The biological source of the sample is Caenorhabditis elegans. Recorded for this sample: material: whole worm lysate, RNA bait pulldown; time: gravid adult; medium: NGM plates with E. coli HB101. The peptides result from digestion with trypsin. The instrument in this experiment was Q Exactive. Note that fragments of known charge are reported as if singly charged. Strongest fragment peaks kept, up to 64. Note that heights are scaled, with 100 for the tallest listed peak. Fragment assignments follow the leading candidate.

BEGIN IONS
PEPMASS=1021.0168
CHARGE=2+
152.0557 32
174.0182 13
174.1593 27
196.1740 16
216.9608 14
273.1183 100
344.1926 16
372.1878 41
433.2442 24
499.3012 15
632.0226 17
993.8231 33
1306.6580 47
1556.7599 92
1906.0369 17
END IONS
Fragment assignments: y4 at 433.2442 | y12 at 1306.6580 | y14 +SY at 1556.7599 | b3 +TGN at 273.1183 | b4 +V at 372.1878 | y3-H2O at 344.1926
Assignment: TGNVLSYTNVDTLVMATNK
ID confidence: fairly high, 90%
Mods: none
Chemical formula: C87H145N23O31S
Calculated mass: 2040.0198 Da
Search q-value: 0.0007
From protein: CCR4-NOT transcription complex subunit let-711 (let-711, Q20937)
Residues: 1245-1263
Organism: Caenorhabditis elegans
Observed mass: 2040.019 Da
Order not fixed by the main ion series: T1-N3, S6-Y7, T8-M15, A16-K19